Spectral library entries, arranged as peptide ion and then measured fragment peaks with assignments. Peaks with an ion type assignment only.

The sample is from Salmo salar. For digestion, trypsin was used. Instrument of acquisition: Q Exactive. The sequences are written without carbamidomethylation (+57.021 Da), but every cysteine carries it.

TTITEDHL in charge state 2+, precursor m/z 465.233
peak 175.11 / 632 a2
peak 185.09 / 250 b2-18
peak 203.10 / 399 b2
peak 253.09 / 248 internal-DH
peak 269.16 / 664 y2
peak 366.18 / 165 y3-18
peak 384.19 / 380 y3
peak 483.18 / 254 internal-TEDH
peak 495.22 / 162 y4-18
peak 513.23 / 191 y4
peak 596.27 / 484 y5-18
peak 614.28 / 999 y5
peak 709.35 / 145 y6-18
peak 727.36 / 551 y6
peak 810.40 / 32 y7-18
peak 828.41 / 32 y7
Estimated confidence: near certain, 99%

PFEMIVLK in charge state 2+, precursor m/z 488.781
peak 217.13 / 999 a2
peak 245.13 / 482 b2
peak 260.20 / 367 y2
peak 277.12 / 377 internal-FE
peak 356.16 / 155 b3-18
peak 359.26 / 316 y3
peak 374.17 / 946 b3
peak 408.16 / 487 internal-FEM
peak 472.35 / 111 y4
peak 473.24 / 164 internal-EMIV
peak 477.22 / 107 a4
peak 505.21 / 436 b4
peak 521.24 / 174 internal-FEMI
peak 590.30 / 116 a5
peak 618.29 / 190 b5
peak 714.42 / 25 y6-18
peak 732.43 / 273 y6
peak 879.50 / 293 y7
Estimated confidence: near certain, 99%

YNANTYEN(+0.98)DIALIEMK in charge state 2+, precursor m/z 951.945
peak 278.11 / 999 b2
peak 349.15 / 133 b3
peak 389.18 / 595 y3-18
peak 407.19 / 367 y3
peak 520.28 / 516 y4
peak 633.36 / 318 y5
peak 704.40 / 420 y6
peak 1047.55 / 328 y9
peak 1176.57 / 258 y10
peak 1339.63 / 239 y11
Estimated confidence: very likely, 95%